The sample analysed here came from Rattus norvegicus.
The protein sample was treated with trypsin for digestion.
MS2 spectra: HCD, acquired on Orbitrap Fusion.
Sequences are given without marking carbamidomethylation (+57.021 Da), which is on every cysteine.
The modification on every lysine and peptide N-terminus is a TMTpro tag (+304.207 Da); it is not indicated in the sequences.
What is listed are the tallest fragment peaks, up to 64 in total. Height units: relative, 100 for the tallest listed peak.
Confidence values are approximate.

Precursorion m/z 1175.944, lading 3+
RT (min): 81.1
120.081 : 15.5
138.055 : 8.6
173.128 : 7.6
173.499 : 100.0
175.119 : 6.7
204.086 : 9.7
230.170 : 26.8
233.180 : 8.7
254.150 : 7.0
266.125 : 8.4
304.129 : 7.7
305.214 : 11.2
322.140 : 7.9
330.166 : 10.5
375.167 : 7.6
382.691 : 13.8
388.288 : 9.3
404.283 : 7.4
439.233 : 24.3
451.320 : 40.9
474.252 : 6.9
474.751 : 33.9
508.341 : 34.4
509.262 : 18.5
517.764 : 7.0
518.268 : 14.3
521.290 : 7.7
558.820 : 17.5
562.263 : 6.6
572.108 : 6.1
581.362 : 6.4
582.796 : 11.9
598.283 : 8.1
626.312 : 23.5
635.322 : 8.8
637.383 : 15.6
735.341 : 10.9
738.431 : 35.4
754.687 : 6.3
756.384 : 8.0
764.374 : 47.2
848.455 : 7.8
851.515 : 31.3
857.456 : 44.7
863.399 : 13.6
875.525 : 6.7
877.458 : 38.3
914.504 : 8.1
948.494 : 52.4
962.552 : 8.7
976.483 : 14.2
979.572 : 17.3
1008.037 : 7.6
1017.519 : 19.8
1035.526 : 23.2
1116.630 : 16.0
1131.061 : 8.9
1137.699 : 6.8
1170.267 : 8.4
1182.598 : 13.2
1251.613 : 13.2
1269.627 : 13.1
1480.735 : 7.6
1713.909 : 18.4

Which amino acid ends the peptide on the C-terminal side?
That is lysine (K).

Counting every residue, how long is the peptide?
The peptide is 27 residues long.

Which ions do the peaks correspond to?
y1 +K 451.32, y2 +G 508.34, y3 +E 637.38, y4 +T 738.43, y5 +I 851.52, y6 +Q 979.57, y7 +H 1116.63, y7^2+ 558.82, y13 1713.91, y13^2+ 857.46, y16^2+ +STL 1008.04, b2 +SE 521.29, b4 +NE 764.37, b5 +I 877.46, b6 +A 948.49, b7 +S 1035.53, b8 +F 1182.60, b9 +S 1269.63, y6-NH3 962.55, y13-H2O^2+ 848.46, b7-H2O 1017.52, b9-H2O 1251.61, precursor-NH3^3+ 1170.27, int(PGV) 254.15, int(QH) 266.13, int(SFS-H2O) 304.13, int(SFS) 322.14, int(SLE) 330.17, int(PGVESQ) 598.28, imm. F 120.08, cleaved tag 305.21

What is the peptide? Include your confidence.
SENEIASFSLESTLPGVESQHQITEGK
Match confidence: near certain
Alternatives: none